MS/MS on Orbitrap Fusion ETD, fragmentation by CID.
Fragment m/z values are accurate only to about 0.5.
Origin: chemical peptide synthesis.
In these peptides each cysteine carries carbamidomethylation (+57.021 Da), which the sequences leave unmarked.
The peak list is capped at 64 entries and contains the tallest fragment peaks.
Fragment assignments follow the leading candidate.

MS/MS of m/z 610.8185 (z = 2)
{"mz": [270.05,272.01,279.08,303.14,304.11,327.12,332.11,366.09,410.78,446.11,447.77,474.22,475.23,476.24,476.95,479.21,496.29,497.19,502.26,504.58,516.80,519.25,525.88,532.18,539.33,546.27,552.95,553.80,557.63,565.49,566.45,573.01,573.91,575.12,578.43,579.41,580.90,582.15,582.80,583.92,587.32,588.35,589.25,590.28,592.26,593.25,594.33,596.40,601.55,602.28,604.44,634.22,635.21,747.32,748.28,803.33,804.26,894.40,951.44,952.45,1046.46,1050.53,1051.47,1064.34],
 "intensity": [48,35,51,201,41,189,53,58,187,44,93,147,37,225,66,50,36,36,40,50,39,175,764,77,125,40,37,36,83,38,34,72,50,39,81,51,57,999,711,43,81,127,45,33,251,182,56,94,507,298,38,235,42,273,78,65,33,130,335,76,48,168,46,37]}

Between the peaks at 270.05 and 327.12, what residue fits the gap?
The separation is 57.07, consistent with glycine (G) at residue mass 57.02.

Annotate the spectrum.
303.14 is y2 +KR | 519.25 is y4 +SE | 634.22 is y5 +D | 747.32 is y6 +I | 894.40 is y7 +F | 447.77 is y7^2+ | 951.44 is y8 +G | 476.24 is y8^2+ | 1050.53 is y9 +V | 525.88 is y9^2+ | 270.05 is b2 +[Acetyl]-QV | 327.12 is b3 +G | 474.22 is b4 +F | 587.32 is b5 +I | 1046.46 is b9 | 502.26 is y4-17 | 446.11 is a4 | 601.55 is p-18^2+ | 475.23 is b4 isotope | 635.21 is y5 isotope | 748.28 is y6 isotope | 952.45 is y8 isotope | 1051.47 is y9 isotope

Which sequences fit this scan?
[Acetyl]-QVGFIDSEKR
Match probability: 90%
Runners-up: n/a

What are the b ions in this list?
b2, b3, b4, b5 and b9.

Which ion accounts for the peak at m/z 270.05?
The peak at m/z 270.05 is assigned to b2, which represents the first 2 residues (QV), charge 1+.

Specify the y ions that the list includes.
y2, y4, y5, y6, y7, y8 and y9.